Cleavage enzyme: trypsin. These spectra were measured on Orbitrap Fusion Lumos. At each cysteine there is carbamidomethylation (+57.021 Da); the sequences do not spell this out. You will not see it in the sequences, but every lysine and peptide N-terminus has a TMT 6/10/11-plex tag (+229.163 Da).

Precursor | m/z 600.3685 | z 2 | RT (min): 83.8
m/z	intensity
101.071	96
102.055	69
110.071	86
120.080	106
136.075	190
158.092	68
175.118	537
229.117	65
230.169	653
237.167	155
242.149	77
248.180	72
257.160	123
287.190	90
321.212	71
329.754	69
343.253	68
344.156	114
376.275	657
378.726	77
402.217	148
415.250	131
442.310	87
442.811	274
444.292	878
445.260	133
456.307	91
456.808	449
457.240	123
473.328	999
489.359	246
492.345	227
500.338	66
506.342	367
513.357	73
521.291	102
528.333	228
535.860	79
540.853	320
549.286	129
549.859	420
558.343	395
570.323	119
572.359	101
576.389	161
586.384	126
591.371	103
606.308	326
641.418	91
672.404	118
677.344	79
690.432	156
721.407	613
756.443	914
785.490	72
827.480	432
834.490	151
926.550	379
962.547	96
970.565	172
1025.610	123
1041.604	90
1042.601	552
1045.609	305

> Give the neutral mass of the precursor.
First m/z − 1.00728, then × 2: 1198.722 Da.

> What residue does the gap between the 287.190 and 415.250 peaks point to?
Spacing 128.060 -> glutamine (Q), residue mass 128.059.

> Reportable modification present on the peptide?
No modification to report.

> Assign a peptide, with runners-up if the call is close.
{"GQILDAVVR": "high, 99%"}

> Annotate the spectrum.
[(175.118, "y1"), (444.292, "y4"), (672.404, "y6"), (785.490, "y7"), (287.190, "b1"), (415.250, "b2"), (528.333, "b3"), (641.418, "b4"), (756.443, "b5"), (827.480, "b6"), (926.550, "b7"), (1025.610, "b8"), (158.092, "y1-NH3"), (257.160, "y2-NH3"), (500.338, "a3"), (101.071, "Imm-Q"), (230.169, "tag ion")]

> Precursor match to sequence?
A theoretical m/z of 600.3691 puts the error at -1.0 ppm.

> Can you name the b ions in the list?
b1, b2, b3, b4, b5, b6, b7 and b8.

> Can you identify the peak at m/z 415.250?
Ion: b2. m/z: 415.250. Corresponds to the first 2 residues (GQ), charge 1+.